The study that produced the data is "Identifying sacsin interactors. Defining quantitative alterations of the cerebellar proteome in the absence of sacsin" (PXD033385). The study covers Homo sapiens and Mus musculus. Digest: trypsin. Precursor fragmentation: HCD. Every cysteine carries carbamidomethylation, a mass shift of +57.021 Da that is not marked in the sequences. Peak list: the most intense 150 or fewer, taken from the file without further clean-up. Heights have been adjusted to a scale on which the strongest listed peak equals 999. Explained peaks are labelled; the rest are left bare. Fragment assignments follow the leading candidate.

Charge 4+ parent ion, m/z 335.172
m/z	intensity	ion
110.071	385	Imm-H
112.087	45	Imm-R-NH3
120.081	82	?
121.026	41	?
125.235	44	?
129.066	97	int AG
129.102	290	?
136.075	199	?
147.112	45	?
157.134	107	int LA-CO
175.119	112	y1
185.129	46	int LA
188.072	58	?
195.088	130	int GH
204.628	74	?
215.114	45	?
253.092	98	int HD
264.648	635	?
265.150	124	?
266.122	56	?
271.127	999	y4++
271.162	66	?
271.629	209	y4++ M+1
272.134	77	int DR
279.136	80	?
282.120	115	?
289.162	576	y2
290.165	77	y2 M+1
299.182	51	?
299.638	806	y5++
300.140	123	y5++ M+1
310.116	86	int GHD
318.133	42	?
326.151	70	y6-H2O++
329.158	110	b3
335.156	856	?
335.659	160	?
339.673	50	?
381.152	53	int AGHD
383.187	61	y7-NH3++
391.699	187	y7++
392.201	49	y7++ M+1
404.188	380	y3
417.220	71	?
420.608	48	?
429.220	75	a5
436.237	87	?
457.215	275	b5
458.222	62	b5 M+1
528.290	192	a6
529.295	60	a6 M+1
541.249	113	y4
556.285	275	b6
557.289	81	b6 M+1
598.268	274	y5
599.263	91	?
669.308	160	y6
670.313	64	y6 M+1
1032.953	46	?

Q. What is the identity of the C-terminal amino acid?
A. Arginine, i.e. R.

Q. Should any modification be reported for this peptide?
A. Nope.

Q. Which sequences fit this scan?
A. GDRAGVLAGHDNR (99%)

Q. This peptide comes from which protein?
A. Guanine nucleotide-binding protein G(I)/G(S)/G(T) subunit beta-2 (GNB2, P62879, Homo sapiens), residues 302 to 314 (not unique: other genes encoding it, 2).

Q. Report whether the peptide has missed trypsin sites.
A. The number of missed sites is 1: after R3.

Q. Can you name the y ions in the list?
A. y1, y2, y3, y4, y5, y6 and y7.